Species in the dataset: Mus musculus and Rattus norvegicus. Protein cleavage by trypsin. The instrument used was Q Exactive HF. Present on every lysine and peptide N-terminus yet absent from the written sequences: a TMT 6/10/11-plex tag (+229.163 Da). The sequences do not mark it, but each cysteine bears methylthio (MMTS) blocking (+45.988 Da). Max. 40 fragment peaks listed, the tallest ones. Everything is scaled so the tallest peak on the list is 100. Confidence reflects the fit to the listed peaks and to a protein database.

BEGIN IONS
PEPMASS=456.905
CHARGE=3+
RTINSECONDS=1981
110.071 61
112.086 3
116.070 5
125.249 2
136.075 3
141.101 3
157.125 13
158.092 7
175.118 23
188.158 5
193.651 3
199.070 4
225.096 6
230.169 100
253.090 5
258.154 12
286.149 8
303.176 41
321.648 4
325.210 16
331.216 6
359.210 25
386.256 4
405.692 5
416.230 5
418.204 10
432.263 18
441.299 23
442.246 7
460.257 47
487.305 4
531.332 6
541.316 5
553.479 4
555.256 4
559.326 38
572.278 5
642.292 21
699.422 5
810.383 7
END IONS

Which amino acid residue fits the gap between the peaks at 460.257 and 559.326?
The spacing comes out at 99.069. That corresponds to valine (V), residue mass 99.068.

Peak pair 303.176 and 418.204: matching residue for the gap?
Taking the difference yields 115.028, in agreement with aspartate (D), residue mass 115.027.

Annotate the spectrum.
175.118 (y1 +R), 303.176 (y2 +Q), 418.204 (y3 +D), 555.256 (y4 +H), 642.292 (y5 +S), 321.648 (y5²⁺), 810.383 (y7 +PA), 405.692 (y7²⁺), 359.210 (b1 +E), 460.257 (b2 +T), 559.326 (b3 +V), 158.092 (y1-NH3), 286.149 (y2-NH3), 442.246 (b2-H2O), 541.316 (b3-H2O), 331.216 (a1), 432.263 (a2), 531.332 (a3), 225.096 (internal-SH), 253.090 (internal-HD), 110.071 (H immonium), 112.086 (R-NH3 immonium), 230.169 (intact tag)

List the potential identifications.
{"ETVPASHDQR": 0.99}

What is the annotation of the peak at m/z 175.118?
The ion y1 gives the peak at m/z 175.118; it corresponds to the last residue (R), charge 1+.

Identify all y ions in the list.
y1, y2, y3, y4, y5 and y7.

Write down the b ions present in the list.
b1, b2 and b3.

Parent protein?
Glutathione hydrolase 5 proenzyme (Ggt5, Q9QWE9, Rattus norvegicus), residues 111 to 120.